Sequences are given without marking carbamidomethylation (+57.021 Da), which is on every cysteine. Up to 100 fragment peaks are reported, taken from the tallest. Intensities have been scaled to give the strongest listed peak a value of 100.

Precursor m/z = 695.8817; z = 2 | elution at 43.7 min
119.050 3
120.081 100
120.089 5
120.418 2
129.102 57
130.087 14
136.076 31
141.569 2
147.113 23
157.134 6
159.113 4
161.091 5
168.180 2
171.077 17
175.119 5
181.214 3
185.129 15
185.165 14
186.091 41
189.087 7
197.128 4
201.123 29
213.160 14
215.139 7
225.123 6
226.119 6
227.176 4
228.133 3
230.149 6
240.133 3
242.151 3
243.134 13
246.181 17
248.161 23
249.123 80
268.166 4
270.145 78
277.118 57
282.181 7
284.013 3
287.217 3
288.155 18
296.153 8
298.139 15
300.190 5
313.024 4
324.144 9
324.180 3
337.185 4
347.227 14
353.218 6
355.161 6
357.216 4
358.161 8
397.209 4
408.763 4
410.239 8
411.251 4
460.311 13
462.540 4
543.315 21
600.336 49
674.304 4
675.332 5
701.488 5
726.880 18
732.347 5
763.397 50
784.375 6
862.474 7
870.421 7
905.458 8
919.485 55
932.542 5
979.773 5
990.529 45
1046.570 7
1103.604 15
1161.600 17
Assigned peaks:
  147.113 y1
  246.181 y2
  543.315 y5
  600.336 y6
  763.397 y7
  862.474 y8
  919.485 y9
  990.529 y10
  1103.604 y11
  189.087 b2
  288.155 b3
  129.102 y1-H2O
  130.087 y1-NH3
  357.216 y3-H2O
  171.077 b2-H2O
  270.145 b3-H2O
  161.091 a2
  226.119 int GPA
  228.133 int AGV
  242.151 int LAG
  282.181 int SVL-H2O
  298.139 int PAE
  300.190 int SVL
  355.161 int GPAE
  397.209 int PAEV
  136.076 immonium Y
Candidate peptides: {"TSVLAGVYGPAEVK": "firm, 99%"}
Chemical formula: C63H103N15O20
Theoretical neutral mass: 1389.7504 Da
Precursor mass error: -1.1 ppm
Cleavages seen: 10 of 13
Protein's organism: Homo sapiens
Measured neutral mass: 1389.749 Da

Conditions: The origin of the sample is Homo sapiens. Spectra were acquired by HCD fragmentation.